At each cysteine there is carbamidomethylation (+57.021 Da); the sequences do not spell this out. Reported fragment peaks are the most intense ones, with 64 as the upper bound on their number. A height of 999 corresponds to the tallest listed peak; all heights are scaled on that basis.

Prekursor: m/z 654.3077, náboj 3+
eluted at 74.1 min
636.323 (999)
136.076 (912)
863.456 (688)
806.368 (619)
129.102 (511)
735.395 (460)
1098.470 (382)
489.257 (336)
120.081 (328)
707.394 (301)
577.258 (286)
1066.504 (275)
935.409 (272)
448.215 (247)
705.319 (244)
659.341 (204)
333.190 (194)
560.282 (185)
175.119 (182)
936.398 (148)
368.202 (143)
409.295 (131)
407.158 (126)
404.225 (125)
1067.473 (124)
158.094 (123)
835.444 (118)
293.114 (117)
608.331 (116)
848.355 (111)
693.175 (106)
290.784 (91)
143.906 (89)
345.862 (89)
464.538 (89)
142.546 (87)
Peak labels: y1 = 175.119, y3 = 333.190, y4 = 448.215, y5 = 577.258, y6 = 705.319, y7 = 806.368, y8 = 935.409, y9 = 1098.470, b4 = 489.257, b5 = 636.323, b6 = 735.395, b6^2+ = 368.202, b7 = 863.456, y1-NH3 = 158.094, a5 = 608.331, internal-YE = 293.114, immonium F = 120.081, immonium Y = 136.076
Proposed sequence: RNFAFVQYETQEDASR [99%]
Formula: C85H125N25O29
Matched intensity: 70%

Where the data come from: The sample: organism: Nicotiana benthamiana. Proteolysis: trypsin. Fragment spectra were generated by HCD and measured on Orbitrap Exploris 480.